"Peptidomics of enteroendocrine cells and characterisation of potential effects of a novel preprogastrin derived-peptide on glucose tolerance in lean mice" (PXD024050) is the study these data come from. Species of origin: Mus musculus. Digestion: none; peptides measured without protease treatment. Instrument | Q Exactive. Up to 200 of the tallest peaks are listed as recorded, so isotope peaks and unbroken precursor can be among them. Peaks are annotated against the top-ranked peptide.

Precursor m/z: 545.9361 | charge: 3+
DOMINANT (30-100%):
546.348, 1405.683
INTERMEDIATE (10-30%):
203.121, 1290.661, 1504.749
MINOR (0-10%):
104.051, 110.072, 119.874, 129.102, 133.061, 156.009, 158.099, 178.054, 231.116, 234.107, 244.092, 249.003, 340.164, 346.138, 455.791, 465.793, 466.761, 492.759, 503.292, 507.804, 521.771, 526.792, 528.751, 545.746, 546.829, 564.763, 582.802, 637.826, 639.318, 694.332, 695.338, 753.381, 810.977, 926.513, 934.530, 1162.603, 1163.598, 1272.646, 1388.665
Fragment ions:
imm M	104.051
a2	203.121
b2	231.116
y2	234.107
internal DQ	244.092
b3	346.138
y7++	466.761
y4	503.292
y11-H2O++	694.332
y9	1162.603
y9 isotope	1163.598
y10-H2O	1272.646
y10	1290.661
y11-NH3	1388.665
y11	1405.683
y12	1504.749
Top hit: MVDQTELC[Carbamidomethyl]RLRSQ
Est. probability: 0.99
Molecular formula: C65H114N22O23S2
Monoisotopic mass: 1634.7869 Da
Precursor mass error: -0.2 ppm
Backbone bonds with an ion: 7 of 12
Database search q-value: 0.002
From protein: Gastric inhibitory polypeptide (Gip, P48756)
Location: 132-144
Taxon: Mus musculus
Measured neutral mass: 1634.786 Da